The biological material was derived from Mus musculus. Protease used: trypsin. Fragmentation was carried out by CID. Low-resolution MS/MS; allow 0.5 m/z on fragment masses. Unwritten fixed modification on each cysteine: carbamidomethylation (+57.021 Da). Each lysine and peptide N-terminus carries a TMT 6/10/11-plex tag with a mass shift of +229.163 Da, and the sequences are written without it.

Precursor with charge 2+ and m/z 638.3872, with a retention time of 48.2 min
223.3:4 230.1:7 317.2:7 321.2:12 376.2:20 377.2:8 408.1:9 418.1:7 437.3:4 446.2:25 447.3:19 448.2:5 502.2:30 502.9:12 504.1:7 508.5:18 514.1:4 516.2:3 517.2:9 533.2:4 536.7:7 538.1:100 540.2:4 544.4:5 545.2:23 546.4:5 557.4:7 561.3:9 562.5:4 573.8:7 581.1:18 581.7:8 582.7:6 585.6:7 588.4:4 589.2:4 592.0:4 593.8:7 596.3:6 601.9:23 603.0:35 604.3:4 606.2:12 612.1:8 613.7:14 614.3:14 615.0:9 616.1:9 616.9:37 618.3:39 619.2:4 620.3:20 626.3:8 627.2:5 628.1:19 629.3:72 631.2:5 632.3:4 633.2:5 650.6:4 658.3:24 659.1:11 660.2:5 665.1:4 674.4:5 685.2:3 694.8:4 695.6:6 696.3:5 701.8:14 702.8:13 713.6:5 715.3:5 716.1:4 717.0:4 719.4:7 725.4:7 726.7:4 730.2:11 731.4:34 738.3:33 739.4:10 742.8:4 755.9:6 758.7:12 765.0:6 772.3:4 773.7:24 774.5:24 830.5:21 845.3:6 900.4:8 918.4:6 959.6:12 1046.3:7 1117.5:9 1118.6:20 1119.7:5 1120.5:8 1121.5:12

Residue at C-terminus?
Lysine [K].

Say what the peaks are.
376.2: y1 +K, 561.3: y3 +GQ, 618.3: y4 +G, 731.4: y5 +L, 830.5: y6 +V, 959.6: y7 +E, 317.2: b1 +S, 446.2: b2 +E, 545.2: b3 +V, 658.3: b4 +L, 715.3: b5 +G, 772.3: b6 +G, 900.4: b7 +Q, 418.1: a2, 517.2: a3, 629.3: precursor-H2O^2+, 619.2: y4 isotope, 659.1: b4 isotope

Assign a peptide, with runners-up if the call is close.
SEVLGGQK - 99%

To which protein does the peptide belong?
Tyrosine-protein kinase JAK1 (Jak1, P52332), residues 485 to 492.

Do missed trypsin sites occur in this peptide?
Zero.